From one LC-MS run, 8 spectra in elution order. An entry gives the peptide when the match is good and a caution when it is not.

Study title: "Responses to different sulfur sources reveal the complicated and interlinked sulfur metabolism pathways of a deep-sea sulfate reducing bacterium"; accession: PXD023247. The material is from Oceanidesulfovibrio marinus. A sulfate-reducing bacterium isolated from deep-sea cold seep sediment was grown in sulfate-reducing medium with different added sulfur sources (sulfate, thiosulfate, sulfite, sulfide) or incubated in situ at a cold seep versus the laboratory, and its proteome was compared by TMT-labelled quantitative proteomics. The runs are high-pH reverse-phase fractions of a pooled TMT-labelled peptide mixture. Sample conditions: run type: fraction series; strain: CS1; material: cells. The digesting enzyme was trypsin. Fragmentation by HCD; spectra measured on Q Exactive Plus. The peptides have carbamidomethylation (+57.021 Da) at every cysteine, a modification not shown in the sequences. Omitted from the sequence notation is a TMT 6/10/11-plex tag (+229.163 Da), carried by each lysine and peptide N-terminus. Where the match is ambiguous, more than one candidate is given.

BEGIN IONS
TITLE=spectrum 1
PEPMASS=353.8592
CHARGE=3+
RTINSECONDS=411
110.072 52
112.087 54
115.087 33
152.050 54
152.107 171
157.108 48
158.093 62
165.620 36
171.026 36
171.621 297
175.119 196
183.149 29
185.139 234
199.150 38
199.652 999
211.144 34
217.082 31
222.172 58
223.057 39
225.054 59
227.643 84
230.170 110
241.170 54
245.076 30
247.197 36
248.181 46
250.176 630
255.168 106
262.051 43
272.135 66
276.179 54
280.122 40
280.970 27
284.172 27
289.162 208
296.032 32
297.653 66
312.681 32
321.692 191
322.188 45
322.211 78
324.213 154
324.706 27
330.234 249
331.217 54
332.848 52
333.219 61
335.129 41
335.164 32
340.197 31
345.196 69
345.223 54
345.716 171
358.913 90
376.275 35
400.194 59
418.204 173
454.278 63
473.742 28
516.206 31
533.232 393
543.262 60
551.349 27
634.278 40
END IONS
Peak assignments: -
Top candidate: unassigned

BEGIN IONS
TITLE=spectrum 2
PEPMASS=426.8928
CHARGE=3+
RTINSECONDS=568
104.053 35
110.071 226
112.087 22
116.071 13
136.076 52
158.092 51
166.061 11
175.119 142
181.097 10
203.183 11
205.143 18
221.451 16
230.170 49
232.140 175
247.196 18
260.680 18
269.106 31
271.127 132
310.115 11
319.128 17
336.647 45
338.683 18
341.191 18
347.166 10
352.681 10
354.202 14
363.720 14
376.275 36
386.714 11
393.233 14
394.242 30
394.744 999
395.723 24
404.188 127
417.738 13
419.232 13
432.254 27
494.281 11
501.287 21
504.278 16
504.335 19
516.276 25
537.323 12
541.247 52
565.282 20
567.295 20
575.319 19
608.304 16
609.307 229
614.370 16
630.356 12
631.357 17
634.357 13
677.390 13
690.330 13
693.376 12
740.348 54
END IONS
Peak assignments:
immonium H 110.071
y1 175.119
immonium Y 136.076
y1-NH3 158.092
cleaved tag 230.170
immonium R-NH3 112.087
b3 567.295
y5 575.319
y4 504.278
b4(2+) 352.681
Top candidate: SYSHASIER (45%)
Another precursor seems to contribute: YTDMHGDGR, 3+, precursor 427.53. Ions: y2 232.140, y3 347.166, y4 404.188, b2 494.281, y5 541.247, b3 609.307, b4 740.348

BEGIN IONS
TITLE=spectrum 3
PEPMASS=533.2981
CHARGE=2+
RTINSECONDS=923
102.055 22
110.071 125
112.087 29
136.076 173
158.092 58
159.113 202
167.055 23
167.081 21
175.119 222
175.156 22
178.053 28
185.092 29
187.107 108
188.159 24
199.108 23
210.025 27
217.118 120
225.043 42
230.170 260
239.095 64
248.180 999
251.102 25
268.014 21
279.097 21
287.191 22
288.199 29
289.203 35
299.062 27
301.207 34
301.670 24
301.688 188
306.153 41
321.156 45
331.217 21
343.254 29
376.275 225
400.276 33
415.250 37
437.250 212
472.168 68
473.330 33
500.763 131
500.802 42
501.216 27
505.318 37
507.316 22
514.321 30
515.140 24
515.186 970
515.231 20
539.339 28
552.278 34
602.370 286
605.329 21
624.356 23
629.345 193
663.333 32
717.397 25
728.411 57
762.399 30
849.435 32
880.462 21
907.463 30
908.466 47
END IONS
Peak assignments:
cleaved tag 230.170
y1 175.119
y3 437.250
b4 629.345
immonium Y 136.076
y1-NH3 158.092
b5 728.411
y2-NH3 321.156
y4 552.278
b2 400.276
b3 514.321
b1 343.254
immonium R-NH3 112.087
Top candidate: LGNDVYR (45%); alternatively LGNVDYR (25%)
Two adjacent residues could be the other way round.

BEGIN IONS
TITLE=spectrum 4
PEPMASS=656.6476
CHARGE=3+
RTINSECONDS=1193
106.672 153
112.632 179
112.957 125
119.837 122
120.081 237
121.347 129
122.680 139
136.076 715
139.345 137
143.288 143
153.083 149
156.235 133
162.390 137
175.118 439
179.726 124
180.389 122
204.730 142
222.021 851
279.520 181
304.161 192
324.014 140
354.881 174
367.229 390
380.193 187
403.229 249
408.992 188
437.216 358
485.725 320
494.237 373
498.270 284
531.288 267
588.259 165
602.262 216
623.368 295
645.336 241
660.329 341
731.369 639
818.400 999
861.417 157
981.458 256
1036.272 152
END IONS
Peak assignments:
y7 818.400
immonium Y 136.076
y6 731.369
y1 175.118
b1 367.229
b6(2+) 494.237
b5(2+) 437.216
y5 660.329
b6-NH3(2+) 485.725
b2 498.270
y4 531.288
y8 981.458
y3 403.229
b3 645.336
immonium F 120.081
y2 304.161
b4(2+) 380.193
Top candidate: HMFNNNYSAEQVER (99%)
Chemical formula: C81[13C]4H127N24[15N]O27S

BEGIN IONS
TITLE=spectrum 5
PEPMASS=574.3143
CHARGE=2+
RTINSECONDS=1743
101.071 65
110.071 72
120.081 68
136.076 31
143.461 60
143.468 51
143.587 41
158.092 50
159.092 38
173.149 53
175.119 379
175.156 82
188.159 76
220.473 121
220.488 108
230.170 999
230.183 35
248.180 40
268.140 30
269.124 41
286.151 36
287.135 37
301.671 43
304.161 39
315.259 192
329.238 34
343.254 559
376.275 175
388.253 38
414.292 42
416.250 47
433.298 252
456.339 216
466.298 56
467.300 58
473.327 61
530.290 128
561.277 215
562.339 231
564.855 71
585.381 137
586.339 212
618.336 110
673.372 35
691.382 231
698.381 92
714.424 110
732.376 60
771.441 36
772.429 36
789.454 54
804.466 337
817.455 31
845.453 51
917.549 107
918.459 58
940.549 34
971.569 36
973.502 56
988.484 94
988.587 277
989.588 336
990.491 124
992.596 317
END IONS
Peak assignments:
cleaved tag 230.170
y1 175.119
b2 530.290
y5 618.336
b4 698.381
immonium F 120.081
immonium Q 101.071
y6 732.376
b6 973.502
b5 845.453
y1-NH3 158.092
b1 416.250
immonium W 159.092
a1 388.253
y2-NH3 286.151
a5 817.455
Top candidate: WNPAFQR (75%)

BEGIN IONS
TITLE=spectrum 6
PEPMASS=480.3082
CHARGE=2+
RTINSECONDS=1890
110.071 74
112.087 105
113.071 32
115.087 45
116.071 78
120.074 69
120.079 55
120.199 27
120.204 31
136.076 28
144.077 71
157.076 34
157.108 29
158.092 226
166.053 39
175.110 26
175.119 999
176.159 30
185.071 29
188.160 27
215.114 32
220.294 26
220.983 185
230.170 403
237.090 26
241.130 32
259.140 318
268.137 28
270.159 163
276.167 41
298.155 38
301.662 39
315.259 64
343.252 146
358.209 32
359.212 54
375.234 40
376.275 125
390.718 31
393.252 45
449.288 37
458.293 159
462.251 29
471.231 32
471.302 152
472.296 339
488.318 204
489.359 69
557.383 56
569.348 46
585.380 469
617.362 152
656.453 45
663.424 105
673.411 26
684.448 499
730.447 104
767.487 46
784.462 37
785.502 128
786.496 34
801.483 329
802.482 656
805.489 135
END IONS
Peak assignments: -
Top candidate: not identified

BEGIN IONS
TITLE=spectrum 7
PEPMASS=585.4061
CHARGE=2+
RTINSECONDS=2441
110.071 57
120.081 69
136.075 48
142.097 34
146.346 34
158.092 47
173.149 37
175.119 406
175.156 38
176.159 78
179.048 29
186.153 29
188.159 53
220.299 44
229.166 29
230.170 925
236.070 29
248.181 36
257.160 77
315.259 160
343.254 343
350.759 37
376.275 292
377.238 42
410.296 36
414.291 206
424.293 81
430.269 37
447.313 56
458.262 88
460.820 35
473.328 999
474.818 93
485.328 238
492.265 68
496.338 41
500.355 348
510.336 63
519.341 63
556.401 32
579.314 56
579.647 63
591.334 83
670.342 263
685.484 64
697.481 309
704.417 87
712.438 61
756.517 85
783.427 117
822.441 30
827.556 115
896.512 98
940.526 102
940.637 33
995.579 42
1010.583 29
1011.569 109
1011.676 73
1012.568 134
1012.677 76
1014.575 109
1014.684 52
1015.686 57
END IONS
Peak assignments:
y2 473.328
cleaved tag 230.170
b1 343.254
b5 697.481
y1 376.275
b3 485.328
b2 414.291
a1 315.259
y6 827.556
y5 756.517
y4 685.484
Top candidate: LAAVIPK (60%)

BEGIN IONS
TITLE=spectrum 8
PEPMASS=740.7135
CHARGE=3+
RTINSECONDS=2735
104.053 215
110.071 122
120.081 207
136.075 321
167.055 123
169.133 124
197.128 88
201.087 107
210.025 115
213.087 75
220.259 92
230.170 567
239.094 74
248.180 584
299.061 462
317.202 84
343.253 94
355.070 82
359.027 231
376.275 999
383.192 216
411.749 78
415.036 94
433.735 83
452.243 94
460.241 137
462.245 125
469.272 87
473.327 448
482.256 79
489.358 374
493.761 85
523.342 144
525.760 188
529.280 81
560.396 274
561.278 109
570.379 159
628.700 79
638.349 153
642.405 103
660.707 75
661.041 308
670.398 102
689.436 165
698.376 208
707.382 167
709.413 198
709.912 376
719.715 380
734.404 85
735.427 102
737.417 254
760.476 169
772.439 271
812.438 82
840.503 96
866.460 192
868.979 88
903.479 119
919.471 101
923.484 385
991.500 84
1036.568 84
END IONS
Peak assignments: -
Top candidate: unidentified